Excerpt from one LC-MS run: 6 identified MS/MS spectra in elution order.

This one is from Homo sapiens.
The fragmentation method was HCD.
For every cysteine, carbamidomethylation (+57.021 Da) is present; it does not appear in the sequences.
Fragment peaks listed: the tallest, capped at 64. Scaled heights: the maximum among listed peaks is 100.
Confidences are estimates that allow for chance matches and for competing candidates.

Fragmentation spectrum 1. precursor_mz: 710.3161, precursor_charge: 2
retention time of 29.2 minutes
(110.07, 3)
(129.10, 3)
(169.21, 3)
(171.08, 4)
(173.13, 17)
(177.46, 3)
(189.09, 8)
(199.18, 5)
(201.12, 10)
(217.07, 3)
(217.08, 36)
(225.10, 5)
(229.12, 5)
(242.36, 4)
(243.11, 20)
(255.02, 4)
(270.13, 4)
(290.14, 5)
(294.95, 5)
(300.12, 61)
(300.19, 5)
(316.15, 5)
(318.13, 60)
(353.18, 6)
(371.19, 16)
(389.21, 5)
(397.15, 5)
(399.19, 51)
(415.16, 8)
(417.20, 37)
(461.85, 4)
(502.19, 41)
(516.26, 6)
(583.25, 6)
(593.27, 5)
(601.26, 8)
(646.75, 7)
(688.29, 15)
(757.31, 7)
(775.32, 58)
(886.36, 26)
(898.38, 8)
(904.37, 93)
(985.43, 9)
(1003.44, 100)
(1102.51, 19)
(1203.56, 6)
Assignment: TDTVVESSVSGDHS
How sure: 0.99
Modified residues: none | Elemental formula: C56H90N16O27 | Monoisotopic mass: 1418.6161 Da | Share of listed intensity explained: 91% | Cleavages seen: 10 of 13 | From protein: Rho guanine nucleotide exchange factor 38 (ARHGEF38, Q9NXL2) | Position in protein: 34-47 | Precursor neutral mass: 1418.618 Da
Peak identities: 1003.44 (y10), 904.37 (y9), 300.12 (b3-H2O), 318.13 (b3), 775.32 (y8), 399.19 (b4-H2O), 502.19 (y5), 417.20 (b4), 217.08 (b2), 886.36 (y9-H2O), 243.11 (y2), 1102.51 (y11), 173.13 (int. TV-CO), 688.29 (y7), 201.12 (int. TV), 985.43 (y10-H2O), 601.26 (y6), 415.16 (y4), 189.09 (a2), 757.31 (y8-H2O), 1203.56 (y12), 516.26 (b5), 583.25 (y6-H2O), 300.19 (int. TVV), 397.15 (y4-H2O), 389.21 (a4), 229.12 (int. VE), 225.10 (y2-H2O), 316.15 (int. DTV), 593.27 (y12-H2O^2), 290.14 (a3), 110.07 (immonium H)

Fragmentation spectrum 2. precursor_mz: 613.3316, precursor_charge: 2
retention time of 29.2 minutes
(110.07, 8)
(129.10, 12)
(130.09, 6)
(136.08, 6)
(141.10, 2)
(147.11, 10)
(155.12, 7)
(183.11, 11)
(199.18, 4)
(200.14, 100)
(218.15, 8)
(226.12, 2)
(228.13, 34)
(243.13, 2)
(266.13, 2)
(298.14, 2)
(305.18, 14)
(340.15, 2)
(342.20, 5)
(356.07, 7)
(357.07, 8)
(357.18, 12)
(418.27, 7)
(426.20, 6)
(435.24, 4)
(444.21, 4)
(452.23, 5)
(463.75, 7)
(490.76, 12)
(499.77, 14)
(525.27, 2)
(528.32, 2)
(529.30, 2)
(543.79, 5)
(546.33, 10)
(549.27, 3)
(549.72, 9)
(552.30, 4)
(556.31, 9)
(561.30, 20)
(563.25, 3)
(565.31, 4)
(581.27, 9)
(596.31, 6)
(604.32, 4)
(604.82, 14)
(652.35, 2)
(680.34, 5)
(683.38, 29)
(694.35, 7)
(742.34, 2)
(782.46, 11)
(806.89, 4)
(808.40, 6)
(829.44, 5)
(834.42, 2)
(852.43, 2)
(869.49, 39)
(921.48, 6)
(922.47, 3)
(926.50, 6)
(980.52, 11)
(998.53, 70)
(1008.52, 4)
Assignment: NIESVHQISAK
How sure: 0.99
Modified residues: none | Elemental formula: C52H88N16O18 | Monoisotopic mass: 1224.6463 Da | Share of listed intensity explained: 76% | Cleavages seen: 10 of 10 | From protein: Rho guanine nucleotide exchange factor 38 (ARHGEF38, Q9NXL2) | Position in protein: 140-150 | Precursor neutral mass: 1224.649 Da
Peak identities: 200.14 (a2), 998.53 (y9), 869.49 (y8), 228.13 (b2), 683.38 (y6), 499.77 (y9^2), 604.82 (parent-NH3^2), 305.18 (y3), 129.10 (y1-H2O), 357.18 (b3), 490.76 (y9-H2O^2), 782.46 (y7), 980.52 (y9-H2O), 546.33 (y5), 147.11 (y1), 556.31 (y10^2), 110.07 (immonium H), 218.15 (y2), 418.27 (y4), 130.09 (y1-NH3), 426.20 (b4-H2O), 808.40 (b7), 921.48 (b8), 452.23 (int. SVHQ), 680.34 (b6), 342.20 (y6^2), 435.24 (y8^2), 444.21 (b4), 604.32 (parent-H2O^2), 1008.52 (b9), 266.13 (int. HQ), 340.15 (b3-NH3), 528.32 (y5-H2O), 243.13 (int. IE), 529.30 (y5-NH3), 525.27 (b5-H2O)

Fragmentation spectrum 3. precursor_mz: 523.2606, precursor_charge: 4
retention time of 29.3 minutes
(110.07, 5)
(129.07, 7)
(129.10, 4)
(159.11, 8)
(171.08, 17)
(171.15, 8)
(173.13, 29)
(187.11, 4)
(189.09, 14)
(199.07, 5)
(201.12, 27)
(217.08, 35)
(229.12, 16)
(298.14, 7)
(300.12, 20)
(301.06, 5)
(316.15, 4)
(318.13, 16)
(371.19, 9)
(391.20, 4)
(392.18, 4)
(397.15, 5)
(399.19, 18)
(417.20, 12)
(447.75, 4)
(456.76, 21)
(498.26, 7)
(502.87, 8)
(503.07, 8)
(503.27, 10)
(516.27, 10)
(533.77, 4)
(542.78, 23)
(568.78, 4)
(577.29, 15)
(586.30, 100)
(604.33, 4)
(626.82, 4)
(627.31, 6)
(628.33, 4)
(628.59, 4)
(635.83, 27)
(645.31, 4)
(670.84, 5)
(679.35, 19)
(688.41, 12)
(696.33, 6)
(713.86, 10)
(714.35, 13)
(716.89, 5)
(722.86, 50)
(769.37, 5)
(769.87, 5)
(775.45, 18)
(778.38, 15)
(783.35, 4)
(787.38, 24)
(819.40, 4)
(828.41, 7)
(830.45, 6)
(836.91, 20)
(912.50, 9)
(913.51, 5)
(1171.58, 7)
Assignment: TDTVVESSVSGDHSGTLRRS
How sure: 0.90
Modified residues: none | Elemental formula: C83H140N28O35 | Monoisotopic mass: 2089.0036 Da | Share of listed intensity explained: 23% | Cleavages seen: 5 of 19 | From protein: Rho guanine nucleotide exchange factor 38 (ARHGEF38, Q9NXL2) | Position in protein: 34-53 | Precursor neutral mass: 2089.013 Da
Peak identities: 217.08 (b2), 300.12 (b3-H2O), 399.19 (b4-H2O), 318.13 (b3), 189.09 (a2), 714.35 (y14-H2O^2), 417.20 (b4), 516.27 (b5), 298.14 (int. DTV-H2O), 828.41 (y16-H2O^2), 498.26 (b5-H2O), 397.15 (int. SGDH), 199.07 (b2-H2O), 110.07 (immonium H), 670.84 (y13-H2O^2), 645.31 (b6), 316.15 (int. DTV)

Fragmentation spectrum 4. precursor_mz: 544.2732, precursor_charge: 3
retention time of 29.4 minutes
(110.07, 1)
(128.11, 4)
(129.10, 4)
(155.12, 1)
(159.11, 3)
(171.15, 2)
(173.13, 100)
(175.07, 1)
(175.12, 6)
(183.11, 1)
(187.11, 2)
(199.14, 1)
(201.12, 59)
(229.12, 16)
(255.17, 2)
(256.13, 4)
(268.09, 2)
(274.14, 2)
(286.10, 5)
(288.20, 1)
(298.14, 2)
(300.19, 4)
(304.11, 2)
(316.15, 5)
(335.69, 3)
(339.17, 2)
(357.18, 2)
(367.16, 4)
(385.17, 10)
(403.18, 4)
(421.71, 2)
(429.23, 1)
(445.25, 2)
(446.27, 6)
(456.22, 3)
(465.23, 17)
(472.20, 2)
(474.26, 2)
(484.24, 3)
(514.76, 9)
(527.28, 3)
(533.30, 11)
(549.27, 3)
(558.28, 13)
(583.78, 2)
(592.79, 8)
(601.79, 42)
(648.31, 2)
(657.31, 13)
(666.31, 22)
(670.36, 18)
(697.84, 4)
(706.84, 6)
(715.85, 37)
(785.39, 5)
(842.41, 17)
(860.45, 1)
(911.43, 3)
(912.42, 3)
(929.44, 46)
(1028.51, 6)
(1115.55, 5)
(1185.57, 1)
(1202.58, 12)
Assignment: TVVESSVSGDHSGTLR
How sure: 0.99
Modified residues: none | Elemental formula: C66H111N21O27 | Monoisotopic mass: 1629.7958 Da | Share of listed intensity explained: 91% | Cleavages seen: 13 of 15 | From protein: Rho guanine nucleotide exchange factor 38 (ARHGEF38, Q9NXL2) | Position in protein: 36-51 | Precursor neutral mass: 1629.798 Da
Peak identities: 173.13 (a2), 201.12 (b2), 929.44 (y9), 601.79 (y12^2), 715.85 (y14^2), 666.31 (y13^2), 670.36 (y6), 465.23 (y9^2), 842.41 (y8), 229.12 (int. VE), 657.31 (y13-H2O^2), 558.28 (y11^2), 1202.58 (y12), 533.30 (y5), 514.76 (y10^2), 592.79 (y12-H2O^2), 1028.51 (y10), 706.84 (y14-H2O^2), 446.27 (y4), 175.12 (y1), 785.39 (y7), 286.10 (int. ESS-H2O), 1115.55 (y11), 316.15 (int. VES), 300.19 (b3), 256.13 (int. SSV-H2O), 403.18 (int. VESS), 911.43 (y9-H2O), 159.11 (int. SV-CO), 549.27 (y11-H2O^2), 456.22 (y9-H2O^2), 335.69 (y6^2), 912.42 (y9-NH3), 171.15 (int. VV-CO), 298.14 (int. VES-H2O), 187.11 (int. SV), 421.71 (y8^2), 304.11 (int. ESS), 274.14 (int. SSV), 110.07 (immonium H), 175.07 (int. SS), 199.14 (int. VV), 183.11 (b2-H2O), 288.20 (y2), 429.23 (b4)

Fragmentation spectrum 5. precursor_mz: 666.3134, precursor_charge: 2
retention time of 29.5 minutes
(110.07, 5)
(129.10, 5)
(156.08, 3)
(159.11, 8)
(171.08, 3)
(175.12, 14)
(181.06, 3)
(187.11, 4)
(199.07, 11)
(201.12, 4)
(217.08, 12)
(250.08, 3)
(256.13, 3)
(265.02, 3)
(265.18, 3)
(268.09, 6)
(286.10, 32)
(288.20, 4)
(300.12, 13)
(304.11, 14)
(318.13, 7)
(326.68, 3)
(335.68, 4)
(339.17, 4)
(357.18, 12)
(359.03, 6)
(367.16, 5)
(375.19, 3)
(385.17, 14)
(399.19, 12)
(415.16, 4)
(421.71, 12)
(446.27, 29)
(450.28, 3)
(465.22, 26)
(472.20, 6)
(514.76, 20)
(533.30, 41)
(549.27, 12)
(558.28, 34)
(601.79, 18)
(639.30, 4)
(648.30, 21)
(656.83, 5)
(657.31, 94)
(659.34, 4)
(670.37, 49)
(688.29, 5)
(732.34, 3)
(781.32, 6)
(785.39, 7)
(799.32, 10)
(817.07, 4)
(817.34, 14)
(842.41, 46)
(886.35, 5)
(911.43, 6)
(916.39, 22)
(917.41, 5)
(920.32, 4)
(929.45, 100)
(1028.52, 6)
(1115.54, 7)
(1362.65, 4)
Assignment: ESSVSGDHSGTLR
How sure: 0.99
Modified residues: none | Elemental formula: C52H86N18O23 | Monoisotopic mass: 1330.6113 Da | Share of listed intensity explained: 77% | Cleavages seen: 11 of 12 | From protein: Rho guanine nucleotide exchange factor 38 (ARHGEF38, Q9NXL2) | Position in protein: 39-51 | Precursor neutral mass: 1330.612 Da
Peak identities: 929.45 (y9), 657.31 (parent-H2O^2), 670.37 (y6), 842.41 (y8), 533.30 (y5), 558.28 (y11^2), 286.10 (b3-H2O), 446.27 (y4), 465.22 (y9^2), 514.76 (y10^2), 601.79 (y12^2), 385.17 (b4-H2O), 304.11 (b3), 175.12 (y1), 421.71 (y8^2), 549.27 (y11-H2O^2), 217.08 (b2), 199.07 (b2-H2O), 799.32 (b8), 159.11 (int. SV-CO), 1115.54 (y11), 785.39 (y7), 472.20 (b5-H2O), 1028.52 (y10), 781.32 (b8-H2O), 911.43 (y9-H2O), 110.07 (immonium H), 886.35 (b9), 288.20 (y2), 335.68 (y6^2), 187.11 (int. SV), 326.68 (y6-H2O^2)

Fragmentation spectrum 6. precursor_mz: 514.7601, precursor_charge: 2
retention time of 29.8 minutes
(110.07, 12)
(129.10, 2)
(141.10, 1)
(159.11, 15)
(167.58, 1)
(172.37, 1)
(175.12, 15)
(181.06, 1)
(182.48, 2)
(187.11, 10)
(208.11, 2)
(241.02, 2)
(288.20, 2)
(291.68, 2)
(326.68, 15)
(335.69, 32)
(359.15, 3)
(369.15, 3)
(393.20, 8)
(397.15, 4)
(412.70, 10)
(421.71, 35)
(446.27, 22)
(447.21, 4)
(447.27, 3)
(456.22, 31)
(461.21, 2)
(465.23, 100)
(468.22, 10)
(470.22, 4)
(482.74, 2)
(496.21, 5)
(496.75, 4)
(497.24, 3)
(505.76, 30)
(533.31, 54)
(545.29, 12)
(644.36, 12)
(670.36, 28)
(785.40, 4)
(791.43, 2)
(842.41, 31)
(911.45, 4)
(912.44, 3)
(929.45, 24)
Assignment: VSGDHSGTLR
How sure: 0.99
Modified residues: none | Elemental formula: C41H69N15O16 | Monoisotopic mass: 1027.5047 Da | Share of listed intensity explained: 88% | Cleavages seen: 8 of 9 | From protein: Rho guanine nucleotide exchange factor 38 (ARHGEF38, Q9NXL2) | Position in protein: 42-51 | Precursor neutral mass: 1027.506 Da
Peak identities: 465.23 (y9^2), 533.31 (y5), 421.71 (y8^2), 335.69 (y6^2), 842.41 (y8), 456.22 (y9-H2O^2), 505.76 (parent-H2O^2), 670.36 (y6), 929.45 (y9), 446.27 (y4), 326.68 (y6-H2O^2), 175.12 (y1), 159.11 (a2), 110.07 (immonium H), 412.70 (y8-H2O^2), 187.11 (b2), 468.22 (a5), 393.20 (y7^2), 496.21 (b5), 911.45 (y9-H2O), 785.40 (y7), 397.15 (int. SGDH), 359.15 (b4), 288.20 (y2)